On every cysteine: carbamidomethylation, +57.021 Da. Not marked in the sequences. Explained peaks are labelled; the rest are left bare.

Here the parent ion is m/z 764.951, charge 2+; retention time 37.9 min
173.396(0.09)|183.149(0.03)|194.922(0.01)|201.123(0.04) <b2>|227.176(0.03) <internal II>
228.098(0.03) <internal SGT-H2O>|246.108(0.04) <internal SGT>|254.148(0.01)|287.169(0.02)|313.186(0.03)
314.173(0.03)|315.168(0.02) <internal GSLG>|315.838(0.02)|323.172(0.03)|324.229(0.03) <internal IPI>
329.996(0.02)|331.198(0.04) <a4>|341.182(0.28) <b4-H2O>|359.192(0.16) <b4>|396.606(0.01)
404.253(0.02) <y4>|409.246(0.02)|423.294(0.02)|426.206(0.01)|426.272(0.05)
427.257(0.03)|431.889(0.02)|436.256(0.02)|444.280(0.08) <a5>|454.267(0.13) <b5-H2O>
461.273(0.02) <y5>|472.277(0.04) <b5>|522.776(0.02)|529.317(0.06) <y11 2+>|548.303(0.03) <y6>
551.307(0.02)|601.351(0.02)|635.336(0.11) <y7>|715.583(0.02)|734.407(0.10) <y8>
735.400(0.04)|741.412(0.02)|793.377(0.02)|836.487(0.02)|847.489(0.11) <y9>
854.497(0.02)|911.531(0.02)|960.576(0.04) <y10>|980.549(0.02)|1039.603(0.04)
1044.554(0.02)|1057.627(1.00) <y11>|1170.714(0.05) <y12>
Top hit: LSGTIPIIVSSGSLGK
Confidence in the match: 99%
Not ruled out: none
Modified residues: none
Bonds covered: 10 of 15
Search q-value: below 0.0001
Protein: Bifunctional phosphoglucose/phosphomannose isomerase (FEAC_12120, A0A0D8FVD4)
Residues: 198-213

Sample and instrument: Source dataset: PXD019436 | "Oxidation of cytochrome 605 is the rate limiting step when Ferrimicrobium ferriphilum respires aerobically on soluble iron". Sample: Ferrimicrobium acidiphilum DSM 19497. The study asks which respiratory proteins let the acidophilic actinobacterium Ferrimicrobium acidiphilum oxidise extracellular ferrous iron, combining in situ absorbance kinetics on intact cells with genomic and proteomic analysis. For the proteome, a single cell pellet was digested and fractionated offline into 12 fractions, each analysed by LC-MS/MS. Conditions of this sample: run type: fraction series; strain: DSM 19497; material: cells; fraction: basic reverse phase fraction 03. Enzymatic digestion was performed using trypsin. The peptide ions were fragmented by HCD; the mass spectrometer was Orbitrap Fusion.